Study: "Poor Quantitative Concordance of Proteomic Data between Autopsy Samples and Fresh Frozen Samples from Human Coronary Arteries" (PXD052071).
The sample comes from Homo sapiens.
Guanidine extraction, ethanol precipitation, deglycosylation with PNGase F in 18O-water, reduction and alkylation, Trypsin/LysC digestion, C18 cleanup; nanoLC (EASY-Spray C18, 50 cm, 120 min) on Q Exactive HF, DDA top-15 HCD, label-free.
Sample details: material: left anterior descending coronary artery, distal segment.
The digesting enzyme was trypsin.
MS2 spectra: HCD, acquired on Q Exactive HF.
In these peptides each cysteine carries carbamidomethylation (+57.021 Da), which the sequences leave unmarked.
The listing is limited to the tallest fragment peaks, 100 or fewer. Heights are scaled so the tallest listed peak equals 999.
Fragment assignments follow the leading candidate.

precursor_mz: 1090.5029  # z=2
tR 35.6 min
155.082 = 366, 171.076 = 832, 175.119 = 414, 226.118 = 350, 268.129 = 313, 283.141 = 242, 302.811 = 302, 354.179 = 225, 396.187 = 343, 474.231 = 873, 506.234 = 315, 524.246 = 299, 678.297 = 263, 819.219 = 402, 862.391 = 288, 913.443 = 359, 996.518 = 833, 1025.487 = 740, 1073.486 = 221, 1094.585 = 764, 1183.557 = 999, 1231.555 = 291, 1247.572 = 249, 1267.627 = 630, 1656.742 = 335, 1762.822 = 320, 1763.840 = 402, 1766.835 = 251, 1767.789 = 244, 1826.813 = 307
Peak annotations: 175.119 (y_1), 474.231 (y_4), 678.297 (y_6), 1247.572 (y_12), 1656.742 (y_17), 1826.813 (y_19), 354.179 (b_5), 524.246 (b_7), 862.391 (b_11), 506.234 (b_7-H2O), 1073.486 (b_14-H2O), 226.118 (internal-AGP), 268.129 (internal-GPP(ox))
Peptide: GAAGPP(ox)GPP(ox)GAAGTP(ox)GLQGM(ox)P(ox)GER - very low
Observed mass: 2178.991 Da